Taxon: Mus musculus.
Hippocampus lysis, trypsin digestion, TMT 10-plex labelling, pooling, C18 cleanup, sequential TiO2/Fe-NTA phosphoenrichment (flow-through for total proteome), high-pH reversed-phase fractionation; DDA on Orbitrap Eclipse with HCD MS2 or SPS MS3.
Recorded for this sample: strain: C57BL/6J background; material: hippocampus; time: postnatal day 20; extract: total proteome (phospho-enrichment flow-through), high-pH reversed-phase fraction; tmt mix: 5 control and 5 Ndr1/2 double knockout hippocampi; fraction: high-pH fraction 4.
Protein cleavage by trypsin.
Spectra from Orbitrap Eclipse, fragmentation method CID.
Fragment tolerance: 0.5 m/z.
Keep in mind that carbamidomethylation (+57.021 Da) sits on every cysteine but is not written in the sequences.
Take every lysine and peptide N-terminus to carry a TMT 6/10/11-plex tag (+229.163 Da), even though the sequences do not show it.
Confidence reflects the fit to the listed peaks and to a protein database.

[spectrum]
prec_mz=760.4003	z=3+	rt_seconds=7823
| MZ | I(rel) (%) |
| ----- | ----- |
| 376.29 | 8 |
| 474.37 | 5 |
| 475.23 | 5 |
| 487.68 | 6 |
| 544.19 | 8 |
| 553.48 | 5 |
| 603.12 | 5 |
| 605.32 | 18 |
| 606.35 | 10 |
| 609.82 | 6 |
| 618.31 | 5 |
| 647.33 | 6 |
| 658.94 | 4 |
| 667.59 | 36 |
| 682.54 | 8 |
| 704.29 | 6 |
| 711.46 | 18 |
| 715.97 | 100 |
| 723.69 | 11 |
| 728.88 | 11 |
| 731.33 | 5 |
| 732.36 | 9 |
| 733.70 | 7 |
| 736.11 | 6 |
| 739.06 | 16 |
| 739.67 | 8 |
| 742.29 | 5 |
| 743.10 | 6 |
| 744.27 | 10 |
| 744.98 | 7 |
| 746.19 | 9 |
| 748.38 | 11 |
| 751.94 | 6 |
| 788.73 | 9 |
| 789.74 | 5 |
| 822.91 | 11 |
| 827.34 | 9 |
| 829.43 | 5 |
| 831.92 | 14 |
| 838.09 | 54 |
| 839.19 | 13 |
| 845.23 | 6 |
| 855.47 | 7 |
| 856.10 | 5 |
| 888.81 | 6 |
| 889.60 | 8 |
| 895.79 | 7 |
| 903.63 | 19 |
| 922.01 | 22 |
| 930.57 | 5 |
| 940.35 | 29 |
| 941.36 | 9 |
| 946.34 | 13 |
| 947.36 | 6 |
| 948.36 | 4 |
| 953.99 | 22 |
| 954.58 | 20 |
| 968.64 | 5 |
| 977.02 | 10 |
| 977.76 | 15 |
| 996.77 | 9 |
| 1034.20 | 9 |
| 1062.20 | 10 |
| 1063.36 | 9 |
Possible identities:
* VFEIRNTEDLTEEWLR, probability 95%
Modifications: only the fixed ones; Chemical formula: C99[13C]4H160N25[15N]O32; Calculated monoisotopic mass: 2278.1797 Da; Error: -0.3 ppm; Cleavages seen: 6 of 15; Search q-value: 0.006; Protein: Glia maturation factor beta (Gmfb, Q9CQI3); Position in protein: 120-135; Taxon: Mus musculus; Precursor neutral mass: 2278.179 Da; Residues the ladder does not order: V1-E3, I4-E8, L10-T11, L15-R16
Ion assignments: {"y13^2": 838.09, "b9^2": 667.59, "b13^2": 903.63, "b3": 605.32, "y7": 946.34, "b3+i": 606.35, "y5": 732.36, "b14^2": 996.77, "y7+i": 947.36, "b8^2": 609.82, "y3": 474.37}